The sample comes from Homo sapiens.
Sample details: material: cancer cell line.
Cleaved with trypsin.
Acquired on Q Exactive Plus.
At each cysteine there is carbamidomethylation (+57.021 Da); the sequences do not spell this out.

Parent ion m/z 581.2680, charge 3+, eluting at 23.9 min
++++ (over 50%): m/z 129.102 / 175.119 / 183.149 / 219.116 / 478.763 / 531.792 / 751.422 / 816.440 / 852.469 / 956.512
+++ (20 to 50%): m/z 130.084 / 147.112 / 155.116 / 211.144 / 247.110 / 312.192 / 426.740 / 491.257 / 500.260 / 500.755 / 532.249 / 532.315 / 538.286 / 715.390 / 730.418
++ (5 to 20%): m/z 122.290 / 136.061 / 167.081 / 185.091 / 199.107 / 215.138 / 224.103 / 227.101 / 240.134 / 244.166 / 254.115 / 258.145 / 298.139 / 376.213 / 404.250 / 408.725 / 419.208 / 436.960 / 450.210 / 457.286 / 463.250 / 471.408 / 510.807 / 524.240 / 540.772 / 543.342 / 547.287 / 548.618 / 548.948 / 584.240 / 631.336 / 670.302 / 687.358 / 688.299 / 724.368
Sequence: S(+79.97)PSEPAHPEATTPGKR (80%) / SPS(+79.97)EPAHPEATTPGKR (20%)
Same sequence; the site is what is uncertain.
Protein: MPN domain-containing protein (MPND, Q8N594)
Location: 214-229
Peaks accounted for (top candidate):
* 167.081 = b2-H3PO4
* 175.119 = y1
* 254.115 = b3-H3PO4
* 457.286 = y4
* 478.763 = y9++
* 538.286 = y10-H2O++
* 547.287 = y10++
* 548.618 = p-H3PO4+++
* 548.948 = p-H3PO4+++ isotope
* 631.336 = y12++
* 688.299 = b7-H3PO4
* 730.418 = y7
* 956.512 = y9